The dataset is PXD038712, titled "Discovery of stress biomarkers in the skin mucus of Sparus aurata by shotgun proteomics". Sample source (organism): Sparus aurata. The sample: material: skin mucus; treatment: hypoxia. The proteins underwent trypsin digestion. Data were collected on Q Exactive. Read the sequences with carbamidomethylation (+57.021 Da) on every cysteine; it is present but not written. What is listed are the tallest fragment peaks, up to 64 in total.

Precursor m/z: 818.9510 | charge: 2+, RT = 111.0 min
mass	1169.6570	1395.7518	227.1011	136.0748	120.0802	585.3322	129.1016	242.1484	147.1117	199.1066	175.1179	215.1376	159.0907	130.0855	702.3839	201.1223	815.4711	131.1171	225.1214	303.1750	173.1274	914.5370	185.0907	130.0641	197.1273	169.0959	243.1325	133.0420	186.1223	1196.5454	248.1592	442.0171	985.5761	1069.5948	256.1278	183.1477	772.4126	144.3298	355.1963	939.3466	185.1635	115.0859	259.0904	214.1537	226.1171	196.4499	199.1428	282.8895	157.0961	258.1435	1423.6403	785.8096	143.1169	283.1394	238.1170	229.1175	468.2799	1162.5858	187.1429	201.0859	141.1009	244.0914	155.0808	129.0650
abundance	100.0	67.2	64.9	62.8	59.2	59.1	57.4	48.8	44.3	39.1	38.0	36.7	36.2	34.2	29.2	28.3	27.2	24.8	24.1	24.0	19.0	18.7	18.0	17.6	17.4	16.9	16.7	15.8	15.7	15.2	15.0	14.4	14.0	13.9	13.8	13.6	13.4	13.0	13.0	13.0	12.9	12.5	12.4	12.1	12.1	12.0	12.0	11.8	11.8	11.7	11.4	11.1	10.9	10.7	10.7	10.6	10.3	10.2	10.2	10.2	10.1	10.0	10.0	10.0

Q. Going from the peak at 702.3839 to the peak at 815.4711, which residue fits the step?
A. Here the gap is 113.0872, a match for leucine or isoleucine (L/I) with its residue mass of 113.0841.

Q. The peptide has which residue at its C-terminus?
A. That is arginine (R).

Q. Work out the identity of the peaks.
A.
m/z 175.1179: y1
m/z 303.1750: y2
m/z 702.3839: y6
m/z 815.4711: y7
m/z 914.5370: y8
m/z 985.5761: y9
m/z 1169.6570: y11
m/z 585.3322: y11++
m/z 1395.7518: y13
m/z 242.1484: b2
m/z 225.1214: b2-NH3
m/z 214.1537: a2
m/z 238.1170: internal PSA-H2O
m/z 256.1278: internal PSA
m/z 258.1435: internal SAV
m/z 355.1963: internal PSAV
m/z 468.2799: internal PSAVL

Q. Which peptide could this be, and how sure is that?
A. LQPEPSAVLSQLAQR [0.99]

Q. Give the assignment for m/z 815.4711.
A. m/z 815.4711 is assigned as y7, that is, the last 7 residues (LSQLAQR), charge 1+.

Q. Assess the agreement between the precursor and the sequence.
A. Error in ppm: -4.3 (calculated m/z 818.9545).